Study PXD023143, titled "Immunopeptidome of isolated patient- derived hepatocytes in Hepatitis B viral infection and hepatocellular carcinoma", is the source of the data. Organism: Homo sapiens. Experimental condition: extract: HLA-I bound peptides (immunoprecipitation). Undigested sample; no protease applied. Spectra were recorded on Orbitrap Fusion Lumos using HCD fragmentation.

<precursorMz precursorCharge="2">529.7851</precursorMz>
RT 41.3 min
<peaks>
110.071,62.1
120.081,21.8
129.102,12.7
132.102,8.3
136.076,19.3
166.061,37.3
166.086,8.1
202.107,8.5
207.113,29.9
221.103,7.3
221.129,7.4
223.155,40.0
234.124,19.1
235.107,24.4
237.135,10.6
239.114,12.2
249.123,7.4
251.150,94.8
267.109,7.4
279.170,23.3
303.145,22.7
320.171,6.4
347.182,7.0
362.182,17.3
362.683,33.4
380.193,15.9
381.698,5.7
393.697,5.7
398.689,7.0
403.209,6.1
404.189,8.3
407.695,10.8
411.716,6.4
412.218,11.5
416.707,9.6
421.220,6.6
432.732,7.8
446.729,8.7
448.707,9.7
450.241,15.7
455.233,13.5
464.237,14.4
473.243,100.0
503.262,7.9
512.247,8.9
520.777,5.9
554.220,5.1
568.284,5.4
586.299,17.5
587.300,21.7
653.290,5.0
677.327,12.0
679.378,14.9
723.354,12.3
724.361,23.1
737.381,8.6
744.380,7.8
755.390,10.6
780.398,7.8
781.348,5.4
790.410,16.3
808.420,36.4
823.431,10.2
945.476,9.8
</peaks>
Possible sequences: {"IHEGNKTFL": "99%"}
PTMs: none
Calculated monoisotopic mass: 1057.5556 Da
Precursor mass error: +0.0 ppm
Intensity explained: 51%
Bonds covered: 5 of 8
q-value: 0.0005
Protein's organism: Homo sapiens
Peaks accounted for: imm H (110.071); imm F (120.081); y1 (132.102); int(TF-CO) (221.129); a2 (223.155); int(HE-CO) (239.114); int(TF) (249.123); b2 (251.150); int(HE) (267.109); y2 (279.170); b3-H2O (362.182); b3 (380.193); b7-H2O²⁺ (381.698); b8-H2O²⁺ (455.233); b8²⁺ (464.237); y8²⁺ (473.243); precursor-H2O²⁺ (520.777); y6 (679.378); b7 (780.398); y7-H2O (790.410); y7 (808.420); y8 (945.476)